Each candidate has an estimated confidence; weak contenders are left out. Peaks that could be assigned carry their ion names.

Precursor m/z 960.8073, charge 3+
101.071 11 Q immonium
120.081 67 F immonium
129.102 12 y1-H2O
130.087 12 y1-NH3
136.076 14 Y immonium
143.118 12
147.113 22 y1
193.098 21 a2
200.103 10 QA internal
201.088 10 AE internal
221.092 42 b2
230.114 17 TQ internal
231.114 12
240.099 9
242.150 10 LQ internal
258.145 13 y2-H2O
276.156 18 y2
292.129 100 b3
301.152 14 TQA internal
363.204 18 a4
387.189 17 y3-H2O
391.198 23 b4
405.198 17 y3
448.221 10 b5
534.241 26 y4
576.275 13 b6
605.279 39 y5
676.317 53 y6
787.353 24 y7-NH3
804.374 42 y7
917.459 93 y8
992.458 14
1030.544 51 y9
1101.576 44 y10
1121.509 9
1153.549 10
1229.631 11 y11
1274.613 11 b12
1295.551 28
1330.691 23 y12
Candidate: GYAVGQFNLNN(-nh3)LEFTQAILQAAEEEK (25%) / GYAVGQFNLN(-nh3)NLEFTQAILQAAEEEK (25%) / GYAVGQFN(-nh3)LNNLEFTQAILQAAEEEK (25%)
The doubt is over which residue is modified.
Neutral mass: 2879.400 Da

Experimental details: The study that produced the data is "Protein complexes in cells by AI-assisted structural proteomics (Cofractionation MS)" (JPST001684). The sample comes from Bacillus subtilis subsp. subtilis str. 168. Enzymatic digestion was performed using trypsin. Spectra were acquired on Q Exactive.